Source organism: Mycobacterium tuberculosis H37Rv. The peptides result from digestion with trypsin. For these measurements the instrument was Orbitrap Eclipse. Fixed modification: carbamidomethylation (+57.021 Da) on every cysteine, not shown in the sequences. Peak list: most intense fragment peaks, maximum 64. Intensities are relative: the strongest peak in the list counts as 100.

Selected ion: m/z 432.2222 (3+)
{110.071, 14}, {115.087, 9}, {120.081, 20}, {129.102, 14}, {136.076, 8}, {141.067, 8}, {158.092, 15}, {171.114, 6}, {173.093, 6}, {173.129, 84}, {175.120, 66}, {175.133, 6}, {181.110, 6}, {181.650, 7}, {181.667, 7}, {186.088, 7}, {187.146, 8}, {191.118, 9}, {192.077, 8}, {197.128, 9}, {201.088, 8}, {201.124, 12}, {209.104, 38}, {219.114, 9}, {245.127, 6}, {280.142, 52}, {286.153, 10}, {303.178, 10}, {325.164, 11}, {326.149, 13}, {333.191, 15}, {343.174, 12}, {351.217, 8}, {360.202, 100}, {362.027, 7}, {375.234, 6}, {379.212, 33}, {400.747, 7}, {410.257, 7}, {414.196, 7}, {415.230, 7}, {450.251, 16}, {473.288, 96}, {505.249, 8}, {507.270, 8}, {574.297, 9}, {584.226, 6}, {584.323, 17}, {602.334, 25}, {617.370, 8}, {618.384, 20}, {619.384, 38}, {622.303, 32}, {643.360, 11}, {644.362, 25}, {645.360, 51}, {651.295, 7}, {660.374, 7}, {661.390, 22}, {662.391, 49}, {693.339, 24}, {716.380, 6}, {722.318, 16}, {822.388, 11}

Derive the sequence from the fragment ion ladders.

Converting the precursor at m/z 432.2222 (3+) to neutral mass gives 1293.645 Da.

The y series is read from the C-terminus and starts from water plus a proton (19.018):
y1 175.120: +156.102 = R
y2 303.178: +128.058 = Q
y3 360.202: +57.024 = G
y4 473.288: +113.086 = L/I
y5 602.334: +129.046 = E
Interval from the last y ion to the full peptide (MH+): 692.32 = residues not identified by this step

The b series is read from the N-terminus and starts from a proton (1.007):
b2 209.104: +208.097 = a gap that could be A + H
b3 280.142: +71.038 = A
b4 379.212: +99.070 = V
b5 450.251: +71.039 = A
b6 507.270: +57.019 = G
b7 622.303: +115.033 = D
b8 693.339: +71.036 = A
b9 822.388: +129.049 = E

Result: (208.097 Da)AVAGDAELGQR, incomplete where a mass is shown. L is written for L/I.

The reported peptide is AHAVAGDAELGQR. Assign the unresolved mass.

208.097: AH, 208.096 by calculation
Peptide mass: 1293.643 Da (calculated).

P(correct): 99%
Peak assignments: 175.120 is y1+; 303.178 is y2+; 360.202 is y3+; 473.288 is y4+; 602.334 is y5+; 209.104 is b2+; 280.142 is b3+; 379.212 is b4+; 450.251 is b5+; 507.270 is b6+; 622.303 is b7+; 693.339 is b8+; 822.388 is b9+; 158.092 is y1-NH3+; 286.153 is y2-NH3+; 343.174 is y3-NH3+; 584.323 is y5-H2O+; 181.110 is a2+; 351.217 is a4+; 171.114 is internal-AV; 173.093 is internal-AE-CO; 186.088 is internal-GQ; 201.088 is internal-AE; 110.071 is Imm-H